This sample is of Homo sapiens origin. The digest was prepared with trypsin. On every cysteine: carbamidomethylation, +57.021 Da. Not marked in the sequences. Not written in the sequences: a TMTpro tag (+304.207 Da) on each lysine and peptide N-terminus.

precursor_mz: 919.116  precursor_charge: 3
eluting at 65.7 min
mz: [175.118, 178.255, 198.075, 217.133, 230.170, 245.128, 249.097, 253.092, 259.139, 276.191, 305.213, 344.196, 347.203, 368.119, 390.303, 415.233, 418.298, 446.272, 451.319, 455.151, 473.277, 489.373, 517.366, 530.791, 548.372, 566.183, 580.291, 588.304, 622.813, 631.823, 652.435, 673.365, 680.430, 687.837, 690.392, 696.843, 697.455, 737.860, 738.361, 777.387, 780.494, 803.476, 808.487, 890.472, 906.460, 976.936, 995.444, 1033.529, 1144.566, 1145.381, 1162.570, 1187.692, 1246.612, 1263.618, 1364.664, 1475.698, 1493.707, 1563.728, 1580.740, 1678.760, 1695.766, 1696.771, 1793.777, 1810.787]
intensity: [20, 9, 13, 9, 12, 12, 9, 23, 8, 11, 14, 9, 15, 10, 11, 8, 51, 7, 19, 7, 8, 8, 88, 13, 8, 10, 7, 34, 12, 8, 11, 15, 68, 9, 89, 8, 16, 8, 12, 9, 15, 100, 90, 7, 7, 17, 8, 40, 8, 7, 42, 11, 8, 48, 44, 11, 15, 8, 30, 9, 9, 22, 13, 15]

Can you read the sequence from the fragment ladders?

At charge 3+, a precursor m/z of 919.116 gives a neutral mass of 2754.326 Da.

From a start of water plus a proton (19.018), the y ions read from the C-terminal end:
y1 175.118: +156.100 = R
y3 347.203: +172.085 = a mass that would fit A + T
y4 446.272: +99.069 = V
y6 690.392: +244.120 = a mass that would fit F + P, or L/I + M
y7 803.476: +113.084 = L/I
y9 1033.529: +230.053 = a gap consistent with D + D
y10 1162.570: +129.041 = E
y11 1263.618: +101.048 = T
y12 1364.664: +101.046 = T
y13 1493.707: +129.043 = E
y14 1580.740: +87.033 = S
y15 1695.766: +115.026 = D
y16 1810.787: +115.021 = D
From the end of the y ladder to the whole peptide (MH+): 944.55 = an unassigned stretch

b ladder, read from the N-terminal end, beginning with a proton (1.007):
b1 418.298: +417.291 = L/I with the terminal +304.21
b2 517.366: +99.068 = V
b3 680.430: +163.064 = Y
b4 808.487: +128.057 = Q

Joining the ladders at b 808.487 and y 1810.787: 137.07 = H

So far the sequence reads LVYQHDDSETTE<gap 230.053>L<gap 244.120>V<gap 172.085>R, with masses in place of the unread parts. Any L could be I.

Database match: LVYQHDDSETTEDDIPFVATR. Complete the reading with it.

DD weighs 230.054, for the gap of 230.053.
PF weighs 244.121, for the gap of 244.120.
AT weighs 172.085, for the gap of 172.085.
Whole peptide: calculated 2754.331 Da, measured 2754.326.

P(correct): 0.99
Peaks accounted for: 175.118 [y1] | 347.203 [y3] | 446.272 [y4] | 690.392 [y6] | 803.476 [y7] | 1033.529 [y9] | 1162.570 [y10] | 1263.618 [y11] | 1364.664 [y12] | 1493.707 [y13] | 1580.740 [y14] | 1695.766 [y15] | 1810.787 [y16] | 418.298 [b1] | 517.366 [b2] | 680.430 [b3] | 808.487 [b4] | 473.277 [b5++] | 530.791 [b6++] | 588.304 [b7++] | 631.823 [b8++] | 976.936 [b14++] | 259.139 [y2-NH3] | 673.365 [y6-NH3] | 1144.566 [y10-H2O] | 1793.777 [y16-NH3] | 622.813 [b8-H2O++] | 1475.698 [b10-NH3] | 737.860 [b10-H2O++] | 390.303 [a1] | 489.373 [a2] | 652.435 [a3] | 780.494 [a4] | 217.133 [int PF-CO] | 245.128 [int PF] | 253.092 [int HD] | 344.196 [int PFV] | 368.119 [int HDD] | 415.233 [int PFVA] | 455.151 [int HDDS] | 305.213 [whole tag] | 738.361 [b10-H2O++ 13C]